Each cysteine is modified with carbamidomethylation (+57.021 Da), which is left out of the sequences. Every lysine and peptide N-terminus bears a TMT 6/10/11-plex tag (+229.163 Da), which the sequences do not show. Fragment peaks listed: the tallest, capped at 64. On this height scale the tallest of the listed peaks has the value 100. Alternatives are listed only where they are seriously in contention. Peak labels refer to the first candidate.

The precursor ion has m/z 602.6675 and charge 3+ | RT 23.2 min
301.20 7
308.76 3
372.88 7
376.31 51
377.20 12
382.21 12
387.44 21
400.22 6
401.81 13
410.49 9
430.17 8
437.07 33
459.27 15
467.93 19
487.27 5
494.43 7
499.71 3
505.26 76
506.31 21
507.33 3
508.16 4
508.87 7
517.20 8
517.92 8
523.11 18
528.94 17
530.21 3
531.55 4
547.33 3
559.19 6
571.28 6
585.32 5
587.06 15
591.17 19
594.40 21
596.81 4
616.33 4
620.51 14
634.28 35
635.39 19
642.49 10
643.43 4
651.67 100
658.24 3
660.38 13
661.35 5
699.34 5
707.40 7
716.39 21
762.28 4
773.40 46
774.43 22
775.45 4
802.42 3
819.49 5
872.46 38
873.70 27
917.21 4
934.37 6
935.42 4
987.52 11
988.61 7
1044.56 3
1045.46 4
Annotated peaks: y1 +K 376.31; y2 +E 505.26; y3 +E 634.28; y4 +Q 762.28; y5 +G 819.49; y6 +D 934.37; y6^2+ 467.93; y7^2+ +V 517.20; b3 +TSE 547.33; b4 +L 660.38; b5 +I 773.40; b6 +V 872.46; b6^2+ 437.07; b7 +D 987.52; b7^2+ 494.43; b8 +G 1044.56; b8^2+ 523.11; b9^2+ +Q 587.06; b10^2+ +E 651.67; y2-H2O 487.27; y3-H2O 616.33; b2-H2O 400.22; b10-H2O^2+ 642.49; y1 13C 377.20; y2 13C 506.31; y3 13C 635.39; b4 13C 661.35; b5 13C 774.43; y6 13C 935.42; b7 13C 988.61
Best match: TSELIVDGQEEK
ID confidence: 99%
Modified residues: only the fixed ones | Matched intensity: 67% | Backbone bonds with an ion: 9 of 11 | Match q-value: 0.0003 | Species: Homo sapiens

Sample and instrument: The sample comes from Homo sapiens. Sample conditions: material: cells (streptavidin-enriched proximity-labeled proteins); genotype: doxycycline-inducible AT1R-APEX overexpression; extract: biotin-streptavidin enrichment; method: TMT multiplexed labeling, Orbitrap. Digestion: trypsin. Spectra were acquired by CID fragmentation. Fragments were measured at unit resolution, so match them within 0.5 m/z.